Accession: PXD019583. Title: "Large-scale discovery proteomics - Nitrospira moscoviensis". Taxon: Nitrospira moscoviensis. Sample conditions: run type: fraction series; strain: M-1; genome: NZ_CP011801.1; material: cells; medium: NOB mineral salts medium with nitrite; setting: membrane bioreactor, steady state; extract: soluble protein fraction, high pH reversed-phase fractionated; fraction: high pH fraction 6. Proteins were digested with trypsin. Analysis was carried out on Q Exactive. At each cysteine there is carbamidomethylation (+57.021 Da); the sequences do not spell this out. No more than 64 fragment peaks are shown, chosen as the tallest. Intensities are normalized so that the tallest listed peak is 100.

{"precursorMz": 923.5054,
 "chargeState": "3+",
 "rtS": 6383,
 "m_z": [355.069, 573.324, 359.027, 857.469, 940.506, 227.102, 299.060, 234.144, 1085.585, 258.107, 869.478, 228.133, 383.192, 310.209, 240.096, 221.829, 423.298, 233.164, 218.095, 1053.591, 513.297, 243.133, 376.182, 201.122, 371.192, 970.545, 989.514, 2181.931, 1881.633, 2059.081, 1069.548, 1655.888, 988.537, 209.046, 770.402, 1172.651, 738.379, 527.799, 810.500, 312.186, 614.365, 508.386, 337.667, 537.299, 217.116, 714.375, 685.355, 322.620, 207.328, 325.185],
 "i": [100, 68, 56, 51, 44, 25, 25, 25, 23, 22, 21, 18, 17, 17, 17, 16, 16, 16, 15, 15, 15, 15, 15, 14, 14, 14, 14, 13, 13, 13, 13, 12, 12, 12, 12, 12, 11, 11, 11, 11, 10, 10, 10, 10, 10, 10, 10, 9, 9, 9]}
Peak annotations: 217.12: y2-NH3, 228.13: b3, 234.14: y2, 240.10: int GAE-H2O, 258.11: int GAE, 325.19: int VQP, 371.19: int IEQ, 573.32: y5, 738.38: b8-H2O, 857.47: y8, 869.48: b9, 940.51: b10, 970.55: y9, 1053.59: b11, 1085.59: y10
Proposed peptide: VAGAELSQLAIEQLFIDLGVQPEISK (prob. 90%)
Elemental formula: C125H206N30O40
Monoisotopic mass: 2767.5008 Da
Share of listed intensity explained: 38%
Bond coverage: 9 of 25
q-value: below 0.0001
Protein: Thiopurine S-methyltransferase (tpm, A0A0K2GB89)
Residues: 62-87
Organism: Nitrospira moscoviensis